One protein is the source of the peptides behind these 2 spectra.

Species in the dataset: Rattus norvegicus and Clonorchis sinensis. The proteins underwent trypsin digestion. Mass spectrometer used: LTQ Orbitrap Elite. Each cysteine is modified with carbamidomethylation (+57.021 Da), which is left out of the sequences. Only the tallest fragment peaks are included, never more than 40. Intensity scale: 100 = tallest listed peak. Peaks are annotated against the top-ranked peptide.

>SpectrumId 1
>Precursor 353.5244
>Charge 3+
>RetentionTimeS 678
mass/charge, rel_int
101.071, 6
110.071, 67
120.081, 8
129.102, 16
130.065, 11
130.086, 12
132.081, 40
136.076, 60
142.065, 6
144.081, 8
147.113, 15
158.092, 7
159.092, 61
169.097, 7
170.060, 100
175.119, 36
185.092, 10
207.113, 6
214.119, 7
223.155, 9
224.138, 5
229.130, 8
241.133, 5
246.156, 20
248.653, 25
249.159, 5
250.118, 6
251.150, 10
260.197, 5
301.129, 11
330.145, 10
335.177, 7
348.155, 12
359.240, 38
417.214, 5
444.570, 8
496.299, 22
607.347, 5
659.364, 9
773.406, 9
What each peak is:
ion	m/z
y1 +R	175.119
y2 +A	246.156
y3 +L	359.240
y4 +H	496.299
y4²⁺	248.653
y5 +Y	659.364
y6 +N	773.406
y1-NH3	158.092
y2-NH3	229.130
int VN	214.119
int HL-CO	223.155
int HL	251.150
int YH	301.129
imm H	110.071
imm Y	136.076
imm W	159.092
Match: WVNYHLAR
How sure: very strong, 99%

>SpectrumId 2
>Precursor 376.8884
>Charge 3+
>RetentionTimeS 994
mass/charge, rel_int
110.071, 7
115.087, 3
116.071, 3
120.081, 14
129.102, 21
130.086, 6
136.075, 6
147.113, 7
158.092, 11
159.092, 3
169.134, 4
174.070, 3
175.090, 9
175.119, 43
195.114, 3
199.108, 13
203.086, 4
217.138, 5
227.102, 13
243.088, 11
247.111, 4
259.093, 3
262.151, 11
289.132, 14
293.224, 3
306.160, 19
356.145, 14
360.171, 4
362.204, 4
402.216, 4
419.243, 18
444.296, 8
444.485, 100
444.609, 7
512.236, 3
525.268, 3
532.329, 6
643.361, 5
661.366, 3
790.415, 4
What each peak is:
ion	m/z
y1 +R	175.119
y2 +M	306.160
y3 +L	419.243
y4 +L	532.329
y5 +E	661.366
y6 +E	790.415
y1-NH3	158.092
y2-NH3	289.132
y3-NH3	402.216
y5-H2O	643.361
int PEE	356.145
Match: LKPEELLMR
How sure: very strong, 99%

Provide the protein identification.
Plastin-2 (CSKR_110003, A0A8T1MQR3, Clonorchis sinensis).

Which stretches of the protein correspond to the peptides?
LKPEELLMR (263-271), WVNYHLAR (272-279).

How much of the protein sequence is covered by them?
They account for 17 of the protein's 648 residues (3%).